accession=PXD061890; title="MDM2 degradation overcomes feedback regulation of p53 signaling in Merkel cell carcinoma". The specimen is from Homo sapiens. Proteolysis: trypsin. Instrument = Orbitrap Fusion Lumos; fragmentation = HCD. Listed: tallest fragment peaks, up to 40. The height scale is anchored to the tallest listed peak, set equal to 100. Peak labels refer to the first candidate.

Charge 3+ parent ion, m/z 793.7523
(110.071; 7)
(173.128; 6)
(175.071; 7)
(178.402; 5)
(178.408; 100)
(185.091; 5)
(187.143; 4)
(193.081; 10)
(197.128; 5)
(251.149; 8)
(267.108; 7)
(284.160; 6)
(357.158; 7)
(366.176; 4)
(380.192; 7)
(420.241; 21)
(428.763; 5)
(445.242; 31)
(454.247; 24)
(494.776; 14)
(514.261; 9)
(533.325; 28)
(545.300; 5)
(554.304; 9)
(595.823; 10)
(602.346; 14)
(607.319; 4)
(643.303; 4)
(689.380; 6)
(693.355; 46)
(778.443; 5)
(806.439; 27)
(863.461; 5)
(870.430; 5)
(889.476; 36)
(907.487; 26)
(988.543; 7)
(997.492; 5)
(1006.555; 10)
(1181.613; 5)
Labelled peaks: immonium H at 110.071, y(2)-H2O at 175.071, y(2) at 193.081, internal HL at 251.149, internal EH at 267.108, internal VEH at 366.176, internal EHL at 380.192, b(1) at 420.241, y(5) at 514.261, b(2) at 533.325, y(6) at 643.303, b(3) at 693.355, a(4) at 778.443, b(4) at 806.439, y(8) at 870.430, b(5)-H2O at 889.476, b(5) at 907.487, b(6)-H2O at 988.543, b(6) at 1006.555
Peptide candidates:
1. (+304.21)-DIC(+57.02)LTVTTSTIQVEHLASS - near certain
PTMs: a TMTpro tag on the N-terminus and carbamidomethylation on C3
Error: +1.1 ppm
Intensity explained: 50%
Bonds covered: 10 of 18
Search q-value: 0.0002
From protein: Zinc finger protein 384 (ZNF384, Q8TF68)
Location: 559-577
Observed mass: 2378.235 Da